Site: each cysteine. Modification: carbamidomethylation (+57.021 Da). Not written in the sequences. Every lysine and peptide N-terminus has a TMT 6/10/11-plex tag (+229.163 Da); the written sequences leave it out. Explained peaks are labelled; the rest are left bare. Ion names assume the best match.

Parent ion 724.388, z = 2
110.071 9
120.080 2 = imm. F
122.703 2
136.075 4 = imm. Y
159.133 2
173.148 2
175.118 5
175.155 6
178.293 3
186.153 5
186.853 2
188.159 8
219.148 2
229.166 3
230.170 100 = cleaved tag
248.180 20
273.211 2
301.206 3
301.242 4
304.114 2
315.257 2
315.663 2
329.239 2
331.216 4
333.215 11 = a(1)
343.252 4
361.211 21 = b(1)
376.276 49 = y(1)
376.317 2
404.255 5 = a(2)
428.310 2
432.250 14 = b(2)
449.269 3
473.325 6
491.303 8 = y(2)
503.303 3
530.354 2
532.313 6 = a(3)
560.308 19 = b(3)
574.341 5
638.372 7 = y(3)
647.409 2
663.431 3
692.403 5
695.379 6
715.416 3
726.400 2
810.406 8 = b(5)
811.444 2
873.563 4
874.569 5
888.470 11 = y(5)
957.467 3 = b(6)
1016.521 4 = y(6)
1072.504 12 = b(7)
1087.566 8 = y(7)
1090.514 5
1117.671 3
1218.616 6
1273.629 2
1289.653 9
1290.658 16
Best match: MAQYSFDK (99%)
PTMs: only the fixed ones
Chemical formula: C60[13C]8H104N12[15N]2O18S
Calculated monoisotopic mass: 1446.7583 Da
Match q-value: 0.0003
Order taken from the database: Y4-S5

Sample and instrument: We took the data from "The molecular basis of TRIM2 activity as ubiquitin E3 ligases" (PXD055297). Species listed for the study: Homo sapiens and Mus musculus. Experimental condition: method: TMT isobaric labelling, high pH reversed-phase fractionation, nanoLC-MS/MS DDA; fraction: fraction 3. Cleavage enzyme: trypsin. Fragmentation | HCD.